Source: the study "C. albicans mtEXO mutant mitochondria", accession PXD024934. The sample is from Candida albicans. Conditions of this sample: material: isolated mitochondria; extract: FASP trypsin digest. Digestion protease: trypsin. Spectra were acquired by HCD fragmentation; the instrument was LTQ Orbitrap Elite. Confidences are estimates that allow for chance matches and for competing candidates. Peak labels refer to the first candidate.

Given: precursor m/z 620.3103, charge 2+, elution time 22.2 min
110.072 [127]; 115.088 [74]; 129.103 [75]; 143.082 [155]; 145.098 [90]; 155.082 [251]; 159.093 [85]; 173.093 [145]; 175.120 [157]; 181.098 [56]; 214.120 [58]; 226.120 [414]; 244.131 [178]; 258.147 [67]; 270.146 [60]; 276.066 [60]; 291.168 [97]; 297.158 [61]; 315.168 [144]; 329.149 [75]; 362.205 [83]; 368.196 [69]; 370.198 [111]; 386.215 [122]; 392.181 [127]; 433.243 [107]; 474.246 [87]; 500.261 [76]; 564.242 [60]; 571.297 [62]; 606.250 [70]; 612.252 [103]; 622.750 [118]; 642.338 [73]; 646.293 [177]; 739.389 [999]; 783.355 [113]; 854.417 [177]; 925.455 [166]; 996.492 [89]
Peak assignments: 175.120 (y(1)) | 386.215 (y(3)) | 500.261 (y(4)) | 571.297 (y(5)) | 642.338 (y(6)) | 739.389 (y(7)) | 370.198 (y(7)^2) | 925.455 (y(9)) | 996.492 (y(10)) | 173.093 (b(2)) | 244.131 (b(3)) | 315.168 (b(4)) | 155.082 (b(2)-18) | 226.120 (b(3)-18) | 297.158 (b(4)-18) | 368.196 (b(5)-18) | 145.098 (a(2)) | 115.088 (AA-28 internal) | 143.082 (AA internal) | 214.120 (AAA internal) | 329.149 (AAAD internal)
Sequence: ATAAADPAANPNR
Estimated confidence: firm
Other candidates: none found
Modified residues: none
Formula: C50H82N18O19
Bond coverage: 9 of 12
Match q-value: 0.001
Measured neutral mass: 1238.606 Da
Residues the ladder does not order: A1-T2, A5-D6, P11-N12